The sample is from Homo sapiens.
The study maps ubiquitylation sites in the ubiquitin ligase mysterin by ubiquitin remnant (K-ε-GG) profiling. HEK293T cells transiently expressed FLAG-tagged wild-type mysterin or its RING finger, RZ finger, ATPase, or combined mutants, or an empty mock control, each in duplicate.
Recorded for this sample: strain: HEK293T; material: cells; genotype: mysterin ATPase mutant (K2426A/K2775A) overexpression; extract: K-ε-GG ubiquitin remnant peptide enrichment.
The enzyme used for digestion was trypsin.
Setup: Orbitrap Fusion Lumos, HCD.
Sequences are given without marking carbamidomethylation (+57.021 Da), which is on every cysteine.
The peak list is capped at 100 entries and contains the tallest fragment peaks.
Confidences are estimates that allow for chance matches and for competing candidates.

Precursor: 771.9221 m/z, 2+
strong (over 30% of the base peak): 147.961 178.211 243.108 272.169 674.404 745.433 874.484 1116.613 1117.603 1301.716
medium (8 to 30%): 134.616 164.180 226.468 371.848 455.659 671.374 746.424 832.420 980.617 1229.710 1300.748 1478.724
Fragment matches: 272.169 y2, 674.404 y6, 745.433 y7, 874.484 y8, 1116.613 y9, 1229.710 y10, 1300.748 y11, 243.108 b2
First choice: NQALK(+114.04)EAGVFVPR 0.99
Modifications: a diglycine remnant of ubiquitin on K5; Calculated monoisotopic mass: 1541.8314 Da; Share of listed intensity explained: 41%; Protein match: ATP-citrate synthase (ACLY, P53396); Position in protein: 776-788; Organism: Homo sapiens